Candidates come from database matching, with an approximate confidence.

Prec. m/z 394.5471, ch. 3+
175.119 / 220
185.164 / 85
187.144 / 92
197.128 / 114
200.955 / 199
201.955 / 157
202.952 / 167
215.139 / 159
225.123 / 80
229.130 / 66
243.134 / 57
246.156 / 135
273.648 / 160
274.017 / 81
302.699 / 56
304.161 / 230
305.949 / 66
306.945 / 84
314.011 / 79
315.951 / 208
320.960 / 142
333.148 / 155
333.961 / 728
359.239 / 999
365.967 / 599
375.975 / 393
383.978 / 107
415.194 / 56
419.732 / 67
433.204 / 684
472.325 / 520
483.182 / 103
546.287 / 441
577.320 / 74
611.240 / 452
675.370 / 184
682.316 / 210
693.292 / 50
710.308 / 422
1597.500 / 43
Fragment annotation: 175.119: y1 | 246.156: y2 | 359.239: y3 | 472.325: y4 | 483.182: b4 | 611.240: b5 | 710.308: b6 | 229.130: y2-17 | 682.316: a6
Likeliest peptide: SEHEQVILAR [0.99]
Modifications: none; Theoretical neutral mass: 1180.6200 Da; Precursor error: -0.5 ppm; Matched intensity: 35%; Backbone bonds with an ion: 6 of 9; From protein: Ribonuclease Y (rny, A5FNQ7); Observed mass: 1180.619 Da; Residues whose order the peaks leave open: S1-E4

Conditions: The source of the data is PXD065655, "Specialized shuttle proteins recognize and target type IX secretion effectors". Species: Flavobacterium johnsoniae. The sample: strain: CJ1827 (streptomycin-resistant derivative of ATCC 17061); material: cell lysate; medium: Casitone Yeast Extract (CYE); extract: anti-GFP co-immunoprecipitation after DSSO cross-linking. Digestion enzyme: trypsin. Which instrument? Q Exactive Plus. Charge deconvolution was applied to those fragments whose charge was readable.